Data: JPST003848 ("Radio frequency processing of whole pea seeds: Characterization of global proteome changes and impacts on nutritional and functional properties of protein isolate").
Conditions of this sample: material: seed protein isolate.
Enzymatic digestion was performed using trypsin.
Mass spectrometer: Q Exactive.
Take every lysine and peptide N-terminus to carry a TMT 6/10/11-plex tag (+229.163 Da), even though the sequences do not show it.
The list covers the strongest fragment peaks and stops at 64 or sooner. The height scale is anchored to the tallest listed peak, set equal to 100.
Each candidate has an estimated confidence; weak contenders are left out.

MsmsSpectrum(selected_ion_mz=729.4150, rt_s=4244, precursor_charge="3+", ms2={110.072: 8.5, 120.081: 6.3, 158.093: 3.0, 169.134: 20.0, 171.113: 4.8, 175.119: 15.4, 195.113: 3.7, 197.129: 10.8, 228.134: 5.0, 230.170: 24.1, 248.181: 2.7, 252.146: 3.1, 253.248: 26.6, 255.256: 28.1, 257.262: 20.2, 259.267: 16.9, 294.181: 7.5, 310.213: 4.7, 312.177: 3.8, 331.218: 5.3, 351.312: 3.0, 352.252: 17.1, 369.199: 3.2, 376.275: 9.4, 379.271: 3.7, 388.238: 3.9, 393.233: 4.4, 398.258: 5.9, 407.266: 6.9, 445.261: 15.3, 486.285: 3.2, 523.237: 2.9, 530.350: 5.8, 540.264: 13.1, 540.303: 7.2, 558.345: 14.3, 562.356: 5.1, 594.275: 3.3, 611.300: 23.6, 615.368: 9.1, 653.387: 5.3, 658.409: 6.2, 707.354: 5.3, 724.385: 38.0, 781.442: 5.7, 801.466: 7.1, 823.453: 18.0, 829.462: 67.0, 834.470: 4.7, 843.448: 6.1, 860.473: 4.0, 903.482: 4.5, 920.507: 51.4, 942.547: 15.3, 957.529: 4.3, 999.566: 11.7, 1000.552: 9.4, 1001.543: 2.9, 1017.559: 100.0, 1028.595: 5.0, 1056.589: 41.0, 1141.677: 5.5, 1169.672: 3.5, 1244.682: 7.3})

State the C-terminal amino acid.
Arginine, written R.

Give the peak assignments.
110.072 is H immonium, 158.093 is y1-NH3, 169.134 is int PV-CO, 171.113 is int GL, 175.119 is y1, 195.113 is int PP, 197.129 is int PV, 228.134 is int GGL, 230.170 is intact tag, 294.181 is int PPV, 310.213 is int PVL, 312.177 is y2, 331.218 is b1, 369.199 is y3, 388.238 is b2, 407.266 is int LPPV, 445.261 is b3, 523.237 is y5-NH3, 530.350 is a4, 540.264 is y5, 558.345 is b4, 594.275 is y6-NH3, 611.300 is y6, 615.368 is b5, 707.354 is y7-NH3, 724.385 is y7, 801.466 is a7, 823.453 is y8, 829.462 is b7, 903.482 is y9-NH3, 920.507 is y9, 942.547 is b8, 999.566 is b9, 1017.559 is y10, 1028.595 is a10, 1056.589 is b10, 1141.677 is a11, 1169.672 is b11, 1244.682 is y13

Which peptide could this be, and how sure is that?
TGGLGDVLGGLPPVLAGNGHR [0.99]

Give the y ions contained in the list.
y1, y2, y3, y5, y6, y7, y8, y9, y10 and y13.

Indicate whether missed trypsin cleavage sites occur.
Zero.

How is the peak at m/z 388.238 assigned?
m/z 388.238 is b2: the first 2 residues (TG), charge 1+.